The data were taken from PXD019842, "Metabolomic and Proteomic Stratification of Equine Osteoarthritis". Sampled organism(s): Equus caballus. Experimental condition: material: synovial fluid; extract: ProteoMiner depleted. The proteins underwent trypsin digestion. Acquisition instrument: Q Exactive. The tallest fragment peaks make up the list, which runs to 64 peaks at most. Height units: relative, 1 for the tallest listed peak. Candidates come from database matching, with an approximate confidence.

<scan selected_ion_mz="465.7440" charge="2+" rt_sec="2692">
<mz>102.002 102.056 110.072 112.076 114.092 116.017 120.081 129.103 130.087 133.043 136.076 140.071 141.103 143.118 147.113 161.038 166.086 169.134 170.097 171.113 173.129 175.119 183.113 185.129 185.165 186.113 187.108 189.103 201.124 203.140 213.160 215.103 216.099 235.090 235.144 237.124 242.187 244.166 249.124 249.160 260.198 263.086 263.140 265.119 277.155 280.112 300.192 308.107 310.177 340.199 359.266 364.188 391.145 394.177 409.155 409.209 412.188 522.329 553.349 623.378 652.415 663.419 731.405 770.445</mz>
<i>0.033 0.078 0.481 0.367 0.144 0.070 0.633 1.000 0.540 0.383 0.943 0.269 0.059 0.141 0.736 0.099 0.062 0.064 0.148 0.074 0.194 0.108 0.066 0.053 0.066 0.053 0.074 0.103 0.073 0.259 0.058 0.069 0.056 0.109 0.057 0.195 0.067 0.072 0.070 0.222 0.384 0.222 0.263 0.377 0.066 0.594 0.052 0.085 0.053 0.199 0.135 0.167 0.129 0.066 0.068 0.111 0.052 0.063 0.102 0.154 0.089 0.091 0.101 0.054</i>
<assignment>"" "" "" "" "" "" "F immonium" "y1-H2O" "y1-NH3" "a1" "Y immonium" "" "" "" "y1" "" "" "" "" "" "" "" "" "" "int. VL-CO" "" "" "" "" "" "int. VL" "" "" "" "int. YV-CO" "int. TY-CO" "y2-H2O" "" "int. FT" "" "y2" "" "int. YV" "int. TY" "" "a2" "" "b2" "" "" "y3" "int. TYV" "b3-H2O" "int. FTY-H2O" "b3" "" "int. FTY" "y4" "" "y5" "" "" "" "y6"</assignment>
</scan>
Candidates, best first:
* C(+57.02)FTYVLK (prob. 99%)
Formula: C44H67N9O11S | Theoretical neutral mass: 929.4681 Da | Intensity explained: 61% | Peptide ends: one end was not made by the enzyme | Order taken from the database: none